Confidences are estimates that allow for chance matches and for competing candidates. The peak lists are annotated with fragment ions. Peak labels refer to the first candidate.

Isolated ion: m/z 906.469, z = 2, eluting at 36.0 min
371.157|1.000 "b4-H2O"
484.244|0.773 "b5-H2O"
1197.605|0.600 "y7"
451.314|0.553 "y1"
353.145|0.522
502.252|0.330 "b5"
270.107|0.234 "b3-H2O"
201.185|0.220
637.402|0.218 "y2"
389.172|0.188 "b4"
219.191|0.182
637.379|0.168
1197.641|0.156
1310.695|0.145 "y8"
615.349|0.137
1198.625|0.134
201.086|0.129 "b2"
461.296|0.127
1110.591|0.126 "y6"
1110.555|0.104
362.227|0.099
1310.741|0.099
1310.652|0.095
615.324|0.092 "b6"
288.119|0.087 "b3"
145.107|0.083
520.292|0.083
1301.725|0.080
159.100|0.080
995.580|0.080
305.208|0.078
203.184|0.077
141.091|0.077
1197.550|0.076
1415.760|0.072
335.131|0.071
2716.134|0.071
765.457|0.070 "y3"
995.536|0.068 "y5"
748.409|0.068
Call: (ac)-ASSTLISDTEQWK(itraq8)
P(correct): 99%
Could also be: none close
Share of listed intensity explained: 60% | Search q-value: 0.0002

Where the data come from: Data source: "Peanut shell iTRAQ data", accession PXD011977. Taxon: Arachis hypogaea. Sample details: run type: fraction series; material: shell; extract: high-pH reversed-phase peptide fraction; itraq channels: mixed treatment conditions. For digestion, trypsin was used. Tandem mass spectra were obtained on TripleTOF 5600.